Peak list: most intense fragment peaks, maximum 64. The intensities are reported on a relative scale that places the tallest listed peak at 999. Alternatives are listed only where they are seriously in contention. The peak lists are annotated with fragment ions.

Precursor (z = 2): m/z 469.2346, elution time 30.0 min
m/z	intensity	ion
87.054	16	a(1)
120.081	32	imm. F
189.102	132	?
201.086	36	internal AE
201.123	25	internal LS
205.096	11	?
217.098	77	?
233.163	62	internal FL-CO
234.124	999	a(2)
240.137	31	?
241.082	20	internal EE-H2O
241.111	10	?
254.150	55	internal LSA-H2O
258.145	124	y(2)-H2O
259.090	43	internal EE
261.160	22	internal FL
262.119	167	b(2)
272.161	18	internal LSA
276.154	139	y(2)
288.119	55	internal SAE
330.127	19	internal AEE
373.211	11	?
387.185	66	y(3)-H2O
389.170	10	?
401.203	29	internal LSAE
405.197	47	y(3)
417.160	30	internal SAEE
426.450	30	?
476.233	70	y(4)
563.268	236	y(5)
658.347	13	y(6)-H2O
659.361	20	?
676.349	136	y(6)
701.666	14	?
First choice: (+57.02)-GFLSAEEK - 70%; alternatively something else - 30%

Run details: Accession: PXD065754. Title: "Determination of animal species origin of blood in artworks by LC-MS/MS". Conditions of this sample: extract: tryptic peptide digest. The protein sample was treated with trypsin for digestion. The experiment used timsTOF HT as its mass spectrometer.